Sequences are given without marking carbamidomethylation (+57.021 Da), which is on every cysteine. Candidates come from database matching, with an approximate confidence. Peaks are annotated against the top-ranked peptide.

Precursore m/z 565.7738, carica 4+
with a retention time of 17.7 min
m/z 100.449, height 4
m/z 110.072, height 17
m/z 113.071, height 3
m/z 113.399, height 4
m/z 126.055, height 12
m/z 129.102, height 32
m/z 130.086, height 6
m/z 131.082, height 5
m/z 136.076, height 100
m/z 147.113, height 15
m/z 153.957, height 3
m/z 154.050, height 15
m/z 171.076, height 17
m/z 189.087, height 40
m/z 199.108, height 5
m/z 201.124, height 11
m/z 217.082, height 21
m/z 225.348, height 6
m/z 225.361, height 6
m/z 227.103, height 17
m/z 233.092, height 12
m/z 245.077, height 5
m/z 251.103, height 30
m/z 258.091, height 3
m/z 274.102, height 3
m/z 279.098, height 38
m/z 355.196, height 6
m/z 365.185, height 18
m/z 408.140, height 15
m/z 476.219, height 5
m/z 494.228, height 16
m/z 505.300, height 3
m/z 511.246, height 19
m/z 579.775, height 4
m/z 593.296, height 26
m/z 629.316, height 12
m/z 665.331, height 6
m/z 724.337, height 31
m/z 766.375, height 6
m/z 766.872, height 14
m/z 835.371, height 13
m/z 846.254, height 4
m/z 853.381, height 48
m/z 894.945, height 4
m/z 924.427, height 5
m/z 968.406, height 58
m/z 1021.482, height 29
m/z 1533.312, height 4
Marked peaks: {"147.113": "y(1) +K", "505.300": "y(5)", "665.331": "y(6) +C", "924.427": "y(8) +CV", "1021.482": "y(9) +P", "511.246": "y(9)²⁺", "579.775": "y(10)²⁺ +H", "766.375": "y(13)²⁺ +PLY", "894.945": "y(15)²⁺ +EK", "629.316": "y(16)³⁺ +P", "217.082": "b(2) +SE", "274.102": "b(3) +G", "129.102": "y(1)-H2O", "130.086": "y(1)-NH3", "189.087": "a(2)", "355.196": "internal PEK", "110.072": "imm(H)", "136.076": "imm(Y)"}
Peptide: SEGTPEKPLYHPCVCTGSIK, very strong
Modifications: only the fixed ones; Calculated monoisotopic mass: 2259.0664 Da; Explained intensity: 42%; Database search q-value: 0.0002; Species: Mus musculus; Measured neutral mass: 2259.066 Da

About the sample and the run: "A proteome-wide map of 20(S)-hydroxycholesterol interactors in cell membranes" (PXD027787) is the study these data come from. The sample analysed here came from Mus musculus. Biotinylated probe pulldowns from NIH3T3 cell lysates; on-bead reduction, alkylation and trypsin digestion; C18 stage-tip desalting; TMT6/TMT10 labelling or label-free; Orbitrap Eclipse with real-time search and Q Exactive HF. Sample conditions: strain: NIH3T3; material: cell lysate; extract: biotinylated 20(S)-hydroxycholesterol probe pulldown. Proteolysis was carried out with trypsin. Acquired with HCD fragmentation.